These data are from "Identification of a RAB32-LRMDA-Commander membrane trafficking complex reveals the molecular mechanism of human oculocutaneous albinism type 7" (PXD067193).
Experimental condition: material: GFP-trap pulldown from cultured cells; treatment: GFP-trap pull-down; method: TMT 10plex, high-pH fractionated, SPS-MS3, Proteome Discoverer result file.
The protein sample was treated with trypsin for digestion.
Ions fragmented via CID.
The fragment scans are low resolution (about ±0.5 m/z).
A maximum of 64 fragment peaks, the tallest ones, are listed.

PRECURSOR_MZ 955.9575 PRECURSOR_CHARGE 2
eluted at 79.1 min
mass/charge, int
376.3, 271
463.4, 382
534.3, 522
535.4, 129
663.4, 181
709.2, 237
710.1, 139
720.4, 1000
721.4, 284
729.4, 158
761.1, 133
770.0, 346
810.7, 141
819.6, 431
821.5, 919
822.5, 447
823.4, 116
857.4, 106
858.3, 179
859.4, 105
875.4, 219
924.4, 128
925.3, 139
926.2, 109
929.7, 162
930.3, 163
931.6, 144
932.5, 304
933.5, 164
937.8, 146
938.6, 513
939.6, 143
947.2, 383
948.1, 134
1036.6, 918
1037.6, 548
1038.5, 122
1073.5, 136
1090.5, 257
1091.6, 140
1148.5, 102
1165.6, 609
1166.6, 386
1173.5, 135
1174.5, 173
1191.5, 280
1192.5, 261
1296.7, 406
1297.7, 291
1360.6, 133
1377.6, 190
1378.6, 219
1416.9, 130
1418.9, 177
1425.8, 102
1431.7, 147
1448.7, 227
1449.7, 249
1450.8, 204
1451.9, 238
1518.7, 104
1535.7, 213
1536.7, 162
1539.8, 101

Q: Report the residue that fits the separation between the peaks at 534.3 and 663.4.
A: The residue matching the gap of 129.1 is glutamate (E), residue mass 129.0.

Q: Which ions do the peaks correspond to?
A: 376.3 [y(1) +K[+229.1629]]; 463.4 [y(2) +S]; 534.3 [y(3) +A]; 663.4 [y(4) +E]; 720.4 [y(5) +G]; 821.5 [y(6) +T]; 1036.6 [y(8) +SQ]; 1165.6 [y(9) +E]; 1296.7 [y(10) +M]; 770.0 [y(12)++ +NQ]; 819.6 [y(13)++ +V]; 875.4 [b(7)]; 1090.5 [b(9) +SQ]; 1191.5 [b(10) +T]; 1377.6 [b(12) +GE]; 1448.7 [b(13) +A]; 1535.7 [b(14) +S]; 932.5 [y(7)-NH3]; 1148.5 [y(9)-NH3]; 729.4 [b(6)-NH3]; 857.4 [b(7)-H2O]; 858.3 [b(7)-NH3]; 1073.5 [b(9)-NH3]; 1173.5 [b(10)-H2O]; 1174.5 [b(10)-NH3]; 1360.6 [b(12)-NH3]; 1431.7 [b(13)-NH3]; 1518.7 [b(14)-NH3]; 947.2 [prec-H2O++]; 535.4 [y(3) isotope]; 721.4 [y(5) isotope]; 822.5 [y(6) isotope]; 859.4 [b(7)-NH3 isotope]; 933.5 [y(7)-NH3 isotope]; 1037.6 [y(8) isotope]; 1091.6 [b(9) isotope]; 1166.6 [y(9) isotope]; 1192.5 [b(10) isotope]; 1297.7 [y(10) isotope]; 1449.7 [b(13) isotope]; 1536.7 [b(14) isotope]

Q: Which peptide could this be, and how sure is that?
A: SWVNQMESQTGEASK[+229.1629]
Confidence: 0.99
Other candidates: none close

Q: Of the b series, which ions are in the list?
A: b7, b9, b10, b12, b13 and b14.

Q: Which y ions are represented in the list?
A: y1, y2, y3, y4, y5, y6, y8, y9, y10, y12 and y13.

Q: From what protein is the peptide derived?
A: Ras GTPase-activating-like protein IQGAP1 (IQGAP1, P46940), residues 1097 to 1111.